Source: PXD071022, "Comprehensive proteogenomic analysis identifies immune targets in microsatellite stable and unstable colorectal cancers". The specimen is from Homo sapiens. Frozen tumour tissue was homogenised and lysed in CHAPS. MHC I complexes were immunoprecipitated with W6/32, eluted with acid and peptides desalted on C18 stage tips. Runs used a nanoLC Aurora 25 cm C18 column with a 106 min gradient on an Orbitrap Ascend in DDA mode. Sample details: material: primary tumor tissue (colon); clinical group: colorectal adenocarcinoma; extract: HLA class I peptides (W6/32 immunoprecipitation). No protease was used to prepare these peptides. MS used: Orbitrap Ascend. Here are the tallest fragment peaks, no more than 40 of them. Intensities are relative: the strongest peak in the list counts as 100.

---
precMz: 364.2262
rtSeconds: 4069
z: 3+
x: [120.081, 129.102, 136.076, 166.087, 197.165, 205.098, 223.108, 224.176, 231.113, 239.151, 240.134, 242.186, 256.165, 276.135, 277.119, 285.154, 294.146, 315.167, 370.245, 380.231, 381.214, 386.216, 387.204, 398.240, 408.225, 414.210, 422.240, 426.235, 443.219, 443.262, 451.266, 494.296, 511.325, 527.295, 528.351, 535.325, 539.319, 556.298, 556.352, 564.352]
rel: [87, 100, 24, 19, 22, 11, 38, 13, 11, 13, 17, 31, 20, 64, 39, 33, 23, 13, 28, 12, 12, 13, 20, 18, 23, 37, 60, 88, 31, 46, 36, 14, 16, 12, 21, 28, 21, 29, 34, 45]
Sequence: KISNIIKQF
P(correct): 99%
Calculated mass: 1089.6546 Da | Precursor mass error: +2.0 ppm | Intensity explained: 50% | Cleavages seen: 6 of 8 | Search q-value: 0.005 | Order not fixed by the main ion series: K1-I2, S3-N4
Peak annotations:
ion	m/z
immonium F	120.081
y1	166.087
b2-H2O	224.176
b2	242.186
y2-H2O	276.135
y2-NH3	277.119
y2	294.146
internal ISN	315.167
internal IKQ	370.245
y3	422.240
b4-NH3	426.235
b4	443.262
a5	528.351
y4	535.325
b5-NH3	539.319
b5	556.352